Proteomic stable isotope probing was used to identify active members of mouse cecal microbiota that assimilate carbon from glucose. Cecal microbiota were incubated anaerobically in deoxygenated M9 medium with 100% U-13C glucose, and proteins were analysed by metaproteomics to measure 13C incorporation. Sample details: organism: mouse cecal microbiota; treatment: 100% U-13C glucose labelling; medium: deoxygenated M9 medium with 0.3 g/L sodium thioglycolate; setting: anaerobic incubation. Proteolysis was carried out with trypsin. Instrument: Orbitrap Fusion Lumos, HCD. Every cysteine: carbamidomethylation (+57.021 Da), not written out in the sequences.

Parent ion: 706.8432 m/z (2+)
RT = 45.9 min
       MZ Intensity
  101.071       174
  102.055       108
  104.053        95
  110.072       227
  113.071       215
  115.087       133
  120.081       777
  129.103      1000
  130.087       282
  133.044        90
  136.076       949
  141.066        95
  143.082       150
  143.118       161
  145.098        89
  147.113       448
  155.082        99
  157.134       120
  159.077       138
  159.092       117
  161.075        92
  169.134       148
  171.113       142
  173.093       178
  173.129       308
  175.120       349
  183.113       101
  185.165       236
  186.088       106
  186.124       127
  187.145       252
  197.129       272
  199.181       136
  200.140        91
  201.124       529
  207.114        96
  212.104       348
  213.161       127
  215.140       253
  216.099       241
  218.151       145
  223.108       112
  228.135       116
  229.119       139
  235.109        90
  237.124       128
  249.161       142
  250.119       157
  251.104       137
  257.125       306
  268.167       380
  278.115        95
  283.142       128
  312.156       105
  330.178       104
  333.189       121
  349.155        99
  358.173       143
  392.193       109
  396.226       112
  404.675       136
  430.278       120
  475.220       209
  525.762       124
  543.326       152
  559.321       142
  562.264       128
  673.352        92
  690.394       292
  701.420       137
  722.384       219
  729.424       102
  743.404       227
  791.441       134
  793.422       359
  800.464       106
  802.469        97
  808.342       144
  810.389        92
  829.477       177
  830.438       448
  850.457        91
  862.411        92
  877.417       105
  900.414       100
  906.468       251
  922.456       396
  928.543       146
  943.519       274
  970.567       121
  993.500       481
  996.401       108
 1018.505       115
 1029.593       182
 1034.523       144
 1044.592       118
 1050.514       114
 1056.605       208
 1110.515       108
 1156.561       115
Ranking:
1. AANYAEAYEALAR	almost certain, 99%
Mods: none
Matched intensity: 20%
Order not fixed by the main ion series: A10-A12
Interpreted peaks: Y immonium 136.076, y9+ 993.500, y8+ 922.456, y7+ 793.422, y1+ 175.120, b3+ 257.125, y6+ 722.384, b2+ 143.082, y5+ 559.321, a2+ 115.087, y4+ 430.278, y10+ 1156.561, E immonium 102.055